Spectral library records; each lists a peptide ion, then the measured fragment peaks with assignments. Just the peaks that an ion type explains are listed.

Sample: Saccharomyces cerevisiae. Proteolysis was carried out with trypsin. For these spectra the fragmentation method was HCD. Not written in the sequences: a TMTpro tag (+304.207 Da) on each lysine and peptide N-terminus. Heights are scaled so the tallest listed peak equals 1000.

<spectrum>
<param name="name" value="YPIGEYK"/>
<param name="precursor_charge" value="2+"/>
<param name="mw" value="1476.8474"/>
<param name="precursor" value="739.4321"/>
<productMz>136.075 183.149 211.143 268.164 305.214 397.208 440.283 451.320 468.278 565.332 614.383 650.420 678.414 735.437 743.425 800.447 836.487 864.478 913.530 992.571 1010.584 1027.539</productMz>
<y>29 55 25 30 226 63 413 218 840 57 214 85 118 53 91 327 39 102 58 37 1000 51</y>
<label>"Imm-Y" "int(PI-CO)" "int(PI)" "int(PIG)" "whole tag" "int(PIGE)" "a1" "y1" "b1" "b2" "y2" "a3" "b3" "b4" "y3" "y4" "a5" "b5" "y5" "y6-H2O" "y6" "b6"</label>
</spectrum>
Posterior probability: 0.99

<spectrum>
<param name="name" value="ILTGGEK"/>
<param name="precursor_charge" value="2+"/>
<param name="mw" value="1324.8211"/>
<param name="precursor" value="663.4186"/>
<productMz>305.214 390.304 418.299 451.320 531.383 580.363 614.420 632.430 637.385 654.414 689.453 694.406 746.474 795.453 847.521 875.517 890.526 908.537</productMz>
<y>504 485 1000 616 483 118 47 327 177 102 130 539 114 638 71 375 42 948</y>
<label>"whole tag" "a1" "b1" "y1" "b2" "y2" "b3-H2O" "b3" "y3" "p-H2O++" "b4" "y4" "b5" "y5" "a6" "b6" "y6-H2O" "y6"</label>
</spectrum>
Posterior probability: 0.99

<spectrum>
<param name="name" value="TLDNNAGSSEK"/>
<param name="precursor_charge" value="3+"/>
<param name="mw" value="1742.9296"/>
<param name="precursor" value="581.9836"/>
<productMz>186.087 189.086 199.071 217.081 229.093 229.118 230.077 281.679 305.214 325.196 406.262 451.320 491.351 501.336 519.346 562.352 580.363 634.373 649.385 667.395 720.421 730.405 736.417 748.416 754.427 793.438 811.448 834.464 845.434 862.459 882.485 905.502 933.497 973.492 990.517</productMz>
<y>40 58 40 49 69 37 69 80 109 36 450 803 41 85 559 119 472 674 57 484 62 49 38 1000 235 129 567 65 118 376 55 36 103 53 58</y>
<label>"int(NA)" "int(SE-CO)" "int(SE-H2O)" "int(SE)" "int(NN)" "int(LD)" "int(DN)" "y2-H2O++" "whole tag" "y3-H2O++" "b1" "y1" "a2" "b2-H2O" "b2" "y2-H2O" "y2" "b3" "y3-H2O" "y3" "a4" "b4-H2O" "y4-H2O" "b4" "y4" "y5-H2O" "y5" "a5" "b5-NH3" "b5" "y6" "a6" "b6" "b7-NH3" "b7"</label>
</spectrum>
Posterior probability: 0.99

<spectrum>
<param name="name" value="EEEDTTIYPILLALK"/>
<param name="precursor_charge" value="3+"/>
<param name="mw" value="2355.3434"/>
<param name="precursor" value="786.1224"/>
<productMz>136.076 183.149 199.180 211.144 227.175 233.128 261.123 305.214 324.228 374.208 434.257 437.312 451.320 487.292 508.347 563.300 564.404 609.389 635.442 692.341 748.525 807.369 861.610 890.406 908.417 974.693 981.467 991.454 1009.464 1071.746 1094.553 1104.538 1122.548 1257.618 1285.612</productMz>
<y>360 362 36 376 65 41 108 102 296 114 92 73 1000 55 70 87 761 42 667 192 424 261 159 95 186 50 41 660 656 185 64 328 701 50 497</y>
<label>"Imm-Y" "int(PI-CO)" "int(IL-CO)" "int(PI)" "int(IL)" "int(YP-CO)" "int(YP)" "whole tag" "int(PIL)" "int(IYP)" "b1" "int(PILL)" "y1" "int(IYPI)" "int(PILLA)" "b2" "y2" "y8-NH3++" "y3" "b3" "y4" "b4" "y5" "b5-H2O" "b5" "y6" "a6" "b6-H2O" "b6" "y7" "a7" "b7-H2O" "b7" "a8" "b8"</label>
</spectrum>
Posterior probability: 0.99

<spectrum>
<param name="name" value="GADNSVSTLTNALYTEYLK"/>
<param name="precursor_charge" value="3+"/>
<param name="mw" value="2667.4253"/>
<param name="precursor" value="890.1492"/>
<productMz>136.075 186.087 231.097 247.107 265.118 287.134 305.214 394.160 400.218 451.320 548.300 564.404 662.344 727.467 731.364 749.374 820.450 830.432 848.443 856.509 917.464 935.474 957.557 1018.512 1036.522 1120.619 1131.597 1149.604 1233.702 1250.655 1304.743 1364.696 1435.732 1548.815</productMz>
<y>111 52 74 86 70 183 74 72 58 1000 128 618 101 541 299 480 92 159 789 267 142 286 531 323 280 532 155 245 175 137 66 62 171 85</y>
<label>"Imm-Y" "int(NA)" "int(TE)" "int(YT-H2O)" "int(YT)" "int(TNA)" "whole tag" "int(YTE)" "int(LTNA)" "y1" "b3" "y2" "b4" "y3" "b5-H2O" "b5" "a6" "b6-H2O" "b6" "y4" "b7-H2O" "b7" "y5" "b8-H2O" "b8" "y6" "b9-H2O" "b9" "y7" "b10" "y8" "b11" "b12" "b13"</label>
</spectrum>
Posterior probability: 0.99